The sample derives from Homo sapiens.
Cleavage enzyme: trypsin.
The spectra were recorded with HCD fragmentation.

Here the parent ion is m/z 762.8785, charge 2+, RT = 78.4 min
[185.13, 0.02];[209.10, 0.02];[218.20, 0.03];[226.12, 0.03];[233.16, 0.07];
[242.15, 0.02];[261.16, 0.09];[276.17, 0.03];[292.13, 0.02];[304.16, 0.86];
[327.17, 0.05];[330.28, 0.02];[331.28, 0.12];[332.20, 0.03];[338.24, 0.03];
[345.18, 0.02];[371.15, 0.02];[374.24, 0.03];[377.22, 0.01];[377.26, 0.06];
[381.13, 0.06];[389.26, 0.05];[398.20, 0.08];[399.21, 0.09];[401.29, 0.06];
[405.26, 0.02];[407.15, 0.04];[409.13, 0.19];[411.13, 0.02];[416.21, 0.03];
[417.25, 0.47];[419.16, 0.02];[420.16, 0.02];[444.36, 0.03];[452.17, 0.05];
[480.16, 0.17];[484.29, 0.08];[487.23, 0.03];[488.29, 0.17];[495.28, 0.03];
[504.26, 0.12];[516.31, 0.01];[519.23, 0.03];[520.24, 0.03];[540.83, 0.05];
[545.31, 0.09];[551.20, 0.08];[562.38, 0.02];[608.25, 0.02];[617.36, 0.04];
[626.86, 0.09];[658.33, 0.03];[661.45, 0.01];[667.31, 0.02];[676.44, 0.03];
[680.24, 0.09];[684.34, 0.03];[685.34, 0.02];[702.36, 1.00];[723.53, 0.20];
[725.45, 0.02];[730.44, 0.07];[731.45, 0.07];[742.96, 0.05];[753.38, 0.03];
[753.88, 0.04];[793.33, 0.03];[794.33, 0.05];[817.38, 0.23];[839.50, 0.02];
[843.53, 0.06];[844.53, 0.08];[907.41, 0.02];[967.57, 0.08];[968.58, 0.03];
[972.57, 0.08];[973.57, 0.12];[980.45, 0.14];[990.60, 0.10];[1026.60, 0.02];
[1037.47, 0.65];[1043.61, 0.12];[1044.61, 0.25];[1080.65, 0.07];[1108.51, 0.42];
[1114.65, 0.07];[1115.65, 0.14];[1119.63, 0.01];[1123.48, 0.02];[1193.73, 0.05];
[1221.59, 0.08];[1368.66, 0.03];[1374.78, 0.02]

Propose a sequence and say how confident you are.
(+43.01)-LFLAGYDPTPTMR [99%]

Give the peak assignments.
185.13: int. LA, 233.16: int. FL-CO, 242.15: int. LAG, 261.16: int. FL, 276.17: a2, 292.13: int. AGY, 304.16: b2, 332.20: int. FLA, 389.26: a3, 407.15: int. AGYD, 417.25: b3, 487.23: y4-NH3, 488.29: b4, 504.26: y4, 545.31: b5, 684.34: y6-H2O, 685.34: y6-NH3, 702.36: y6, 753.88: p-H2O++, 817.38: y7, 980.45: y8, 1037.47: y9, 1108.51: y10, 1221.59: y11, 1368.66: y12

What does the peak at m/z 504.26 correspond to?
The peak at m/z 504.26 is assigned to y4, which represents the last 4 residues (PTMR), charge 1+.

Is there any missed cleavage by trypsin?
No missed sites.

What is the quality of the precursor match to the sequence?
The theoretical m/z is 762.8794, which gives an error of -1.2 ppm.